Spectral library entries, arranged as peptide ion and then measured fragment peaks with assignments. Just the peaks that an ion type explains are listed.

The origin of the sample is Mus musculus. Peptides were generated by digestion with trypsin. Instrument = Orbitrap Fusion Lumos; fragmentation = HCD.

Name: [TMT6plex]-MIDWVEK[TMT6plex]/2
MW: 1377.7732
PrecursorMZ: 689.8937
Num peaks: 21
159.092 7 Imm-W
230.170 100 cleaved tag
302.113 4 int. DW
333.215 21 a1+
361.210 45 b1+
376.275 37 y1+
415.197 4 int. IDW
446.299 6 a2+
474.294 14 b2+
487.308 3 y2-H2O+
505.318 29 y2+
589.321 77 b3+
604.386 17 y3+
747.405 9 a4+
775.400 25 b4+
790.465 39 y4+
846.473 5 a5+
874.468 14 b5+
905.493 17 y5+
1003.510 12 b6+
1018.576 15 y6+
Certainty: 99%

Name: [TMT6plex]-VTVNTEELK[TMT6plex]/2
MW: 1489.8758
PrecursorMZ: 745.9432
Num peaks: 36
201.123 3 int. TV
230.170 100 cleaved tag
301.243 32 a1+
329.238 38 b1+
376.275 37 y1+
402.291 5 a2+
412.276 3 b2-H2O+
430.286 35 b2+
474.181 2 int. NTEE
489.359 24 y2+
501.359 9 a3+
511.344 4 b3-H2O+
529.354 17 b3+
600.390 3 y3-H2O+
615.404 4 a4+
618.401 15 y3+
643.396 18 b4+
726.432 2 b5-H2O+
736.941 8 parent-H2O++
737.430 6 parent-NH3++
845.490 6 a6+
848.492 18 y5+
855.476 3 b6-H2O+
856.462 2 b6-NH3+
873.486 13 b6+
944.525 2 y6-H2O+
945.505 5 y6-NH3+
962.534 24 y6+
974.534 7 a7+
984.519 2 b7-H2O+
1002.530 21 b7+
1061.603 11 y7+
1087.617 2 a8+
1115.612 13 b8+
1144.634 3 y8-H2O+
1162.650 31 y8+
Certainty: 99%

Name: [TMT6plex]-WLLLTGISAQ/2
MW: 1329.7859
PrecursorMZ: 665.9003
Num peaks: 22
147.076 36 y1+
159.076 6 int. TG
159.092 3 Imm-W
183.113 4 int. IS-H2O
201.086 8 y2-NH3+
201.123 4 int. IS
218.114 17 y2+
230.170 27 cleaved tag
388.254 4 a1+
416.250 32 b1+
501.338 7 a2+
529.333 62 b2+
614.423 5 a3+
642.417 100 b3+
727.506 3 a4+
755.501 39 b4+
838.539 9 b5-H2O+
856.547 17 b5+
895.560 21 b6-H2O+
913.570 34 b6+
1026.657 5 b7+
1095.673 5 b8-H2O+
Certainty: 99%

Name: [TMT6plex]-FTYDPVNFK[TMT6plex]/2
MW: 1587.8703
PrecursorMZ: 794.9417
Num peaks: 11
136.076 5 Imm-Y
230.170 100 cleaved tag
349.243 10 a1+
376.275 26 y1+
377.239 14 b1+
478.285 7 b2+
523.344 9 y2+
620.360 4 y3-NH3+
637.385 17 y3+
756.376 45 b4+
833.506 36 y5+
Certainty: 99%

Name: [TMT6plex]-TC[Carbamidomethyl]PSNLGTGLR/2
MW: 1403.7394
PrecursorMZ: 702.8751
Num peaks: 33
158.092 19 y1-NH3+
175.119 64 y1+
230.170 100 cleaved tag
271.176 10 y2-NH3+
299.135 12 int. PSN
303.223 26 a1+
328.198 12 y3-NH3+
331.217 46 b1+
345.224 11 y3+
412.220 9 int. PSNL
429.246 7 y4-NH3+
463.253 29 a2+
486.267 9 y5-NH3+
491.248 50 b2+
503.293 17 y5+
616.376 14 y6+
675.331 18 b4+
693.871 17 parent-H2O++
713.395 9 y7-NH3+
730.422 10 y7+
761.381 16 a5+
789.375 67 b5+
817.454 7 y8+
874.467 12 a6+
896.491 7 y9-H2O+
897.485 7 y9-NH3+
902.458 17 b6+
914.504 71 y9+
959.479 23 b7+
1032.537 8 a8+
1060.535 8 b8+
1074.534 56 y10+
1117.548 19 b9+
Certainty: 99%

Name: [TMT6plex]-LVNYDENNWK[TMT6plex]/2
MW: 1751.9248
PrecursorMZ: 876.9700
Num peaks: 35
136.076 4 Imm-Y
159.091 3 Imm-W
214.118 2 int. VN
230.170 100 cleaved tag
244.092 2 int. EN
245.077 2 int. DE
315.259 24 a1+
343.254 46 b1+
376.275 23 y1+
414.327 5 a2+
442.322 19 b2+
528.370 3 a3+
545.327 3 y2-NH3+
556.365 17 b3+
562.354 17 y2+
676.395 8 y3+
691.432 7 a4+
719.428 7 b4+
773.413 2 y4-NH3+
790.438 5 y4+
834.455 23 b5+
868.456 2 parent-NH3++
901.471 3 y5-H2O+
919.481 8 y5+
935.504 2 a6+
963.497 7 b6+
1034.508 6 y6+
1049.545 3 a7+
1077.538 7 b7+
1163.584 3 a8+
1191.577 6 b8+
1197.571 5 y7+
1294.582 3 y8-NH3+
1311.614 4 y8+
1410.686 3 y9+
Certainty: 99%